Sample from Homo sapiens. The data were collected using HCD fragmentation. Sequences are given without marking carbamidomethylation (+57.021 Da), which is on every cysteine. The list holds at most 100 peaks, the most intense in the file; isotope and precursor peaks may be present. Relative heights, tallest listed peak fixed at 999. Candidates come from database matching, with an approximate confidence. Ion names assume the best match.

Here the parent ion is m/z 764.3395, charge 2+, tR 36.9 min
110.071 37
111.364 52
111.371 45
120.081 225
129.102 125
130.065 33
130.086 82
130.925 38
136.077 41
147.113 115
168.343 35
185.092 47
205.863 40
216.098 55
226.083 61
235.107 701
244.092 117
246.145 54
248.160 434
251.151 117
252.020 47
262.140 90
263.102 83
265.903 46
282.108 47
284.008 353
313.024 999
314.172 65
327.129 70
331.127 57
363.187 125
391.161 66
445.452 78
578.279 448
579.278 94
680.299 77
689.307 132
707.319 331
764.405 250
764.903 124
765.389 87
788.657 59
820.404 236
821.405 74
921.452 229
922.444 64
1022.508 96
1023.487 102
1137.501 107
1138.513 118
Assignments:
147.11: y1
248.16: y2
363.19: y3
578.28: y5
707.32: y6
820.40: y7
921.45: y8
1022.51: y9
263.10: b2
391.16: b3
129.10: y1-H2O
130.09: y1-NH3
689.31: y6-H2O
235.11: a2
216.10: internal SQ
244.09: internal QD
331.13: internal SQD
120.08: Imm-F
579.28: y5+i
821.41: y7+i
Match: DFQDTTLESQDTK
Probability correct: 0.99
Mods: none; Calculated monoisotopic mass: 1526.6736 Da; Mass error: -6.0 ppm; Backbone bonds with an ion: 10 of 12; Source protein: Tumor necrosis factor ligand superfamily member 11 (TNFSF11, O14788); Residues: 98-110; Order not fixed by the main ion series: D1-F2, S9-Q10